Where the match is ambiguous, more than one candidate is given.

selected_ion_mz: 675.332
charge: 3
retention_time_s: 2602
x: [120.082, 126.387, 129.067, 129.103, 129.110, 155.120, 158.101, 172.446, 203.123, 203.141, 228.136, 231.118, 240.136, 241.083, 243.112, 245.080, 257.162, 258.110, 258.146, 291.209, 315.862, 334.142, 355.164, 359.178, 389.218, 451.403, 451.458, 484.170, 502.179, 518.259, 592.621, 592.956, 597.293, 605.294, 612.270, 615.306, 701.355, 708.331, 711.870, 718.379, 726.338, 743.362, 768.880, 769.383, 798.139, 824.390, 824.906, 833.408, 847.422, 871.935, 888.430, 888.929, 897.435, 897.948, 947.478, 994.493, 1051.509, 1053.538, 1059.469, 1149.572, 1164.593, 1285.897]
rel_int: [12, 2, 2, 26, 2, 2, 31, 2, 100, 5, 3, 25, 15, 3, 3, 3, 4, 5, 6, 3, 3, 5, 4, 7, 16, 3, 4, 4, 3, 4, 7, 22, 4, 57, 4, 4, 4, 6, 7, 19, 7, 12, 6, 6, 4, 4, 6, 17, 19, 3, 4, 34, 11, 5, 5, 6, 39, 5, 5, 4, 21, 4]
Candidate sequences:
1. MVQEDEKIGFEISENQK: 0.99
Chemical formula: C86H138N22O32S; Theoretical neutral mass: 2022.9568 Da
Annotation:
ion	m/z
y3	389.218
y4	518.259
y5	605.294
y6	718.379
y7	847.422
y8	994.493
y9	1051.509
y10	1164.593
y13²⁺	768.880
y14²⁺	833.408
y15²⁺	897.435
b2	231.118
b3	359.178
y1-H2O	129.103
y2-H2O	257.162
y2-NH3	258.146
y6-NH3	701.355
y15-H2O²⁺	888.430
y15-NH3²⁺	888.929
a2	203.123
internal VQ	228.136
internal NQ	243.112
internal ED	245.080
internal QE	258.110
internal GFE	334.142
internal QEDE	502.179
immonium F	120.082
y13²⁺ M+1	769.383

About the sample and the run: Species sampled: Homo sapiens. Peptides were generated by digestion with trypsin. How were the ions fragmented? By HCD.